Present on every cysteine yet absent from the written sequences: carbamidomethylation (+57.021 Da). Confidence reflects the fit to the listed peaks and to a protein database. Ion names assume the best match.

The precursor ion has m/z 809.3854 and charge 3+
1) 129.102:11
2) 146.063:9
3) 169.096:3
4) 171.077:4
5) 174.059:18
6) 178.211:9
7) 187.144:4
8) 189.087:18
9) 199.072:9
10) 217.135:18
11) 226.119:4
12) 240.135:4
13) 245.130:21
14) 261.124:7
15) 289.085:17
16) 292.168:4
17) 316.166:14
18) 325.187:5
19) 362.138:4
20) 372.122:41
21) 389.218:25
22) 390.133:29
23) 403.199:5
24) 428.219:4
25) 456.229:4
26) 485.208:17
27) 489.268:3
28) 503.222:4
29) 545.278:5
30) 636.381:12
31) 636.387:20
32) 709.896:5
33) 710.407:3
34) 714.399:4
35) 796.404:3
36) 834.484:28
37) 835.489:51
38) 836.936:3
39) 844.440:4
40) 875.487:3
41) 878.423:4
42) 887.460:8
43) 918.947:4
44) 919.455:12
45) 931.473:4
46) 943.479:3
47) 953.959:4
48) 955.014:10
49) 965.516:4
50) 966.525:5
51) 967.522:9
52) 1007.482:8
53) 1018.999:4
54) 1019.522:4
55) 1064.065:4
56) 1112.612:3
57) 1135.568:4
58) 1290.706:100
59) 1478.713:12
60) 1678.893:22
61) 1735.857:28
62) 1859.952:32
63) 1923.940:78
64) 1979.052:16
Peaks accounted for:
489.268 → y4+
878.423 → y7+ +ELM[Oxidation]
1007.482 → y8+ +E
1135.568 → y9+ +K
1478.713 → y13+
796.404 → y14++ +L
1735.857 → y16+ +GS
918.947 → y17++ +T
1923.940 → y18+ +S
1018.999 → y19++ +L
174.059 → b1+ +[Acetyl]-M
289.085 → b2+ +D
390.133 → b3+ +T
503.222 → b4+ +L
129.102 → y1-H2O+
943.479 → y8-CH4SO+
953.959 → y18-NH3++
372.122 → b3-H2O+
485.208 → b4-H2O+
146.063 → a1+
362.138 → a3+
Proposed peptide: [Acetyl]-MDTLSTGSLSGAQKEELM[Oxidation]DQVK, 0.99
Calculated mass: 2425.1353 Da | Matched intensity: 37% | Order taken from the database: G7-S8, S10-Q13, E16-M18, D19-K22

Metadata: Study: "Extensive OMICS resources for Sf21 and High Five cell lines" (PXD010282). Organisms in this study: Spodoptera frugiperda and Trichoplusia ni. Experimental condition: strain: High Five; material: cells; extract: tryptic peptides, high pH reversed-phase prefractionated; method: MaxQuant Andromeda peak list, HCD FTMS. Peptides were produced with trypsin as the protease. The peak lists were processed by MaxQuant, which moves fragments of known charge to their 1+ m/z.